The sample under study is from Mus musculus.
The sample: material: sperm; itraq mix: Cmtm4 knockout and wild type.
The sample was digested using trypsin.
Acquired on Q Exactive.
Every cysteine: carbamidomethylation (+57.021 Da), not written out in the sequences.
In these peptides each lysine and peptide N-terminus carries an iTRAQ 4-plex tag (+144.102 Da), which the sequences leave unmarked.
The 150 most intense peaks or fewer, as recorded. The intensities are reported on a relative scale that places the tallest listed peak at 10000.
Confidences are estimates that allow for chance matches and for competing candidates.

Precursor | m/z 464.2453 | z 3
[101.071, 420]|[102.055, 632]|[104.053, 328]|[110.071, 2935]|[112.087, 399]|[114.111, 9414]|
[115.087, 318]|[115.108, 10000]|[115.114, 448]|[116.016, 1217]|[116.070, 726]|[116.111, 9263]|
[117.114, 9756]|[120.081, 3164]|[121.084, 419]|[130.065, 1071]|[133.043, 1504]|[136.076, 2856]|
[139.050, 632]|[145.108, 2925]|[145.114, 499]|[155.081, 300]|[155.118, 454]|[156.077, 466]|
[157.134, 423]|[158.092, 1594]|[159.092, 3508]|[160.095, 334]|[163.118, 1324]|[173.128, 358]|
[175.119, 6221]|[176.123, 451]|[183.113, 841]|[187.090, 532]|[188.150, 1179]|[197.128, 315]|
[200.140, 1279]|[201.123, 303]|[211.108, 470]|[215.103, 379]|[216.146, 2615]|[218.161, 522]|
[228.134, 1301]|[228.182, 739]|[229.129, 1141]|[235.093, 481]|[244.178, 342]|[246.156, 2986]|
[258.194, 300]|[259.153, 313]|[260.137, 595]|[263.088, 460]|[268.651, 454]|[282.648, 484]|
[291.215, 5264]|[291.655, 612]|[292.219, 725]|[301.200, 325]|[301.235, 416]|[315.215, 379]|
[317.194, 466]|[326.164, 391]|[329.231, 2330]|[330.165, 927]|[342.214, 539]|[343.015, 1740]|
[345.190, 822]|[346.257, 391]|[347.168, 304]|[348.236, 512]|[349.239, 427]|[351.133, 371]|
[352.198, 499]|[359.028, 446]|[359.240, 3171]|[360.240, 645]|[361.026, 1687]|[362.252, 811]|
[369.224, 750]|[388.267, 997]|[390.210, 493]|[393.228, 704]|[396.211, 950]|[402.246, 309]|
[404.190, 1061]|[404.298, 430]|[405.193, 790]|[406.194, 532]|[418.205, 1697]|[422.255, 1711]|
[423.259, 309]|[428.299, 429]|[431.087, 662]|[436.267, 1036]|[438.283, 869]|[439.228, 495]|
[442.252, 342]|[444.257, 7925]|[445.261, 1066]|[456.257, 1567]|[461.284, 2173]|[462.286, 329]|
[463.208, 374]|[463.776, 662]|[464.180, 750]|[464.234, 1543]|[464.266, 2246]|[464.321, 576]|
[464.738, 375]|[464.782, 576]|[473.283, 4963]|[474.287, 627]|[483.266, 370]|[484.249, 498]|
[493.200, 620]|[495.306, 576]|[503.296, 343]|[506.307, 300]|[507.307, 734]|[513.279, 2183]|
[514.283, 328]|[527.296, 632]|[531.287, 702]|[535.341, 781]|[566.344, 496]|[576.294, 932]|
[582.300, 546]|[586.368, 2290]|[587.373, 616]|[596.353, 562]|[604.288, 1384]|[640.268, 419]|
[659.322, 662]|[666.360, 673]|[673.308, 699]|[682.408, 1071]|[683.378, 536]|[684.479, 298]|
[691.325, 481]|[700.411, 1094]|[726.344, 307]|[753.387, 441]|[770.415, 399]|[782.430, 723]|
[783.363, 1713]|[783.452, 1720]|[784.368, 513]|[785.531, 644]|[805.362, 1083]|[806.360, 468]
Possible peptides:
- ALDCSNLNLAR (99%)
Modified residues: only the fixed ones; Theoretical neutral mass: 1389.7156 Da; Bond coverage: 10 of 10; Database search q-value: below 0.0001; Taxon: Mus musculus; Residues the ladder does not order: none
Annotated peaks: tag reporter (115.11) | tag reporter (117.11) | tag reporter (114.11) | tag reporter (116.11) | b3 (444.26) | y1 (175.12) | y4 (473.28) | y3 (359.24) | y2 (246.16) | intact tag (145.11) | b1 (216.15) | b2 (329.23) | y5 (586.37) | y1-NH3 (158.09) | y4-NH3 (456.26) | imm C(cam) (133.04) | b4 (604.29) | a1 (188.15) | y2-NH3 (229.13) | y6 (700.41) | b6 (805.36) | b3 M+1 (445.26) | a4 (576.29) | b5-H2O (673.31) | y3 M+1 (360.24) | y4 M+1 (474.29) | y5 M+1 (587.37) | y3-NH3 (342.21) | y6-NH3 (683.38) | b5 (691.33) | b6 M+1 (806.36) | y1 M+1 (176.12) | tag reporter (115.11) | a2 (301.24) | imm R-NH3 (112.09) | y7-NH3 (770.42)